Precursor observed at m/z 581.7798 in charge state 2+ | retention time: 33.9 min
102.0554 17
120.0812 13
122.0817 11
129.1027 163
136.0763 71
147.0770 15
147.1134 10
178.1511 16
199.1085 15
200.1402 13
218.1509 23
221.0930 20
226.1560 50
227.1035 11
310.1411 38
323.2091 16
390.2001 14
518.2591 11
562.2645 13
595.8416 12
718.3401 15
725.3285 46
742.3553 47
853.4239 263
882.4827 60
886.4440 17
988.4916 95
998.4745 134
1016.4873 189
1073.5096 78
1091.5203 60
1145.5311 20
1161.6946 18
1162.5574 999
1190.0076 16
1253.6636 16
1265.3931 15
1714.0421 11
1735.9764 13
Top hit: FEREYKYGA - 99%
Formula: C54H75N13O16
Calculated monoisotopic mass: 1161.5455 Da
Precursor mass error: -0.4 ppm
Explained intensity: 75%
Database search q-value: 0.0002
From protein: Ornithine aminotransferase, mitochondrial (OAT, P04181)
Taxon: Homo sapiens
Matched peaks:
102.0554: imm(E)
120.0812: imm(F)
136.0763: imm(Y)
147.0770: y2
310.1411: y3
562.2645: b4
725.3285: b5
853.4239: b6
886.4440: y7
988.4916: a7
998.4745: b7-H2O
1016.4873: b7
1073.5096: b8
1162.5574: precursor

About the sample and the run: The sample is from Homo sapiens. The sample: strain: HCT116; material: colon cancer cells. Take into account that no protease digestion was applied to these peptides. Data acquired on Orbitrap Fusion Lumos.